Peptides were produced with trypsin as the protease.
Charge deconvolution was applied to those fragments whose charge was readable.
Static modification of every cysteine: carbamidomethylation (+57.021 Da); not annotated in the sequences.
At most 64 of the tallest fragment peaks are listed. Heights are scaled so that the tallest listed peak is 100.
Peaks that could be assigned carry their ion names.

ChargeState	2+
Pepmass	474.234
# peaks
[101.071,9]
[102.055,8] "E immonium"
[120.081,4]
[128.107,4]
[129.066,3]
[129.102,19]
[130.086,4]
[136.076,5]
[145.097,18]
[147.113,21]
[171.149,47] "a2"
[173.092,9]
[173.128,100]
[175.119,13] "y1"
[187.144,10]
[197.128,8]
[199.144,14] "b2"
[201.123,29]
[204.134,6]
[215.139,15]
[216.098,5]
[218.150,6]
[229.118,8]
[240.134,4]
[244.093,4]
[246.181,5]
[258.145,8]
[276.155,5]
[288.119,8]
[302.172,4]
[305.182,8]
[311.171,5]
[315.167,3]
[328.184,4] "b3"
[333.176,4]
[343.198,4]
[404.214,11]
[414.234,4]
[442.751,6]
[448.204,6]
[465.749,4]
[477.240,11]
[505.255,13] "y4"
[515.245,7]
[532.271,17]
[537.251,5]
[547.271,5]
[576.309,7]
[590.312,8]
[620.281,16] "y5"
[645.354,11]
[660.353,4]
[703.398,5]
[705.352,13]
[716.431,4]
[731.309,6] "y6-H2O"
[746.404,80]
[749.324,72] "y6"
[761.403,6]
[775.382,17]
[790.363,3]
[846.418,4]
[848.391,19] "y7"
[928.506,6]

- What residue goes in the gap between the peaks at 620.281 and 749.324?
  The spacing comes out at 129.043. That corresponds to glutamate (E), residue mass 129.043.

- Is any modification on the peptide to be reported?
  No, none to report.

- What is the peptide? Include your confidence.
  VVEDCGIR
Estimated confidence: 99%
Runners-up: none close

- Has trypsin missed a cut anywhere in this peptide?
  Missed sites: 0.

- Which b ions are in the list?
  b2 and b3.

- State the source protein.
  Translation initiation factor IF-2, chloroplastic (LOC104238149, A0A1U7XF93, Nicotiana sylvestris), residues 928 to 935 (shared; other genes: 1).

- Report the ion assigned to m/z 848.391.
  m/z: 848.391 | Ion: y7 | Description: the last 7 residues (VEDCGIR), charge 1+